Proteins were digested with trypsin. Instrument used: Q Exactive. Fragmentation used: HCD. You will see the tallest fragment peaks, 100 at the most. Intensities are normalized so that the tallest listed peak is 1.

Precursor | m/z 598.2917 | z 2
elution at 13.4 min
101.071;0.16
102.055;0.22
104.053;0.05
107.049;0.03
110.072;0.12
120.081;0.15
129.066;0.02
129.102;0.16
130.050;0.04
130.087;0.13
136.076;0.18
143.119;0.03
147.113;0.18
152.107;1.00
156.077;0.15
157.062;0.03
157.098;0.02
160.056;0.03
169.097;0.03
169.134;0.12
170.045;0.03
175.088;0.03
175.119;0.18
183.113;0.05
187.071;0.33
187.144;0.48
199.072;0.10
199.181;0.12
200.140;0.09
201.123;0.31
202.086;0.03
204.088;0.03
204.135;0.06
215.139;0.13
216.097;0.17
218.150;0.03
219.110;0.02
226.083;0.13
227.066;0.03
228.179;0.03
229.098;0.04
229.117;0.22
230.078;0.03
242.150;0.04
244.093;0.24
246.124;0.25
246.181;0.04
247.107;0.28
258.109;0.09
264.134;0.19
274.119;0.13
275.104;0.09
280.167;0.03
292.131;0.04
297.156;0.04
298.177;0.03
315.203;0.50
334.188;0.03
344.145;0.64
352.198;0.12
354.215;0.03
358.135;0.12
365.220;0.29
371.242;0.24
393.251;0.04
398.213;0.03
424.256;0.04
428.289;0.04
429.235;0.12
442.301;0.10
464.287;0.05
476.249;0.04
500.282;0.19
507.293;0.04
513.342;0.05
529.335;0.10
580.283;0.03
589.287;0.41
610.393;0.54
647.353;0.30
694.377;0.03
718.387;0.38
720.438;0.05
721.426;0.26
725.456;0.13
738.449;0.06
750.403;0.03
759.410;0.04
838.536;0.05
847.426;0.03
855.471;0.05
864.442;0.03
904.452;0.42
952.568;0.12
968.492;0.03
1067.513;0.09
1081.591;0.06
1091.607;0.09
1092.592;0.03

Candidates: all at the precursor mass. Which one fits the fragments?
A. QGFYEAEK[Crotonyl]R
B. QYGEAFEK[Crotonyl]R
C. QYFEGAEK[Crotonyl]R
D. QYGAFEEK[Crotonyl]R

(B)
In terms of matched b and y ions, the counts are 4 for A, 9 for B, 6 for C and 7 for D.

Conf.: 0.99
Peak annotations: 175.119 -> y(1) | 371.242 -> y(2) | 500.282 -> y(3) | 647.353 -> y(4) | 718.387 -> y(5) | 847.426 -> y(6) | 904.452 -> y(7) | 1067.513 -> y(8) | 292.131 -> b(2) | 354.215 -> y(2)-NH3 | 274.119 -> b(2)-H2O | 275.104 -> b(2)-NH3 | 101.071 -> a(1) | 264.134 -> a(2) | 589.287 -> parent-H2O++ | 258.109 -> int. GEA | 102.055 -> immonium E | 120.081 -> immonium F | 136.076 -> immonium Y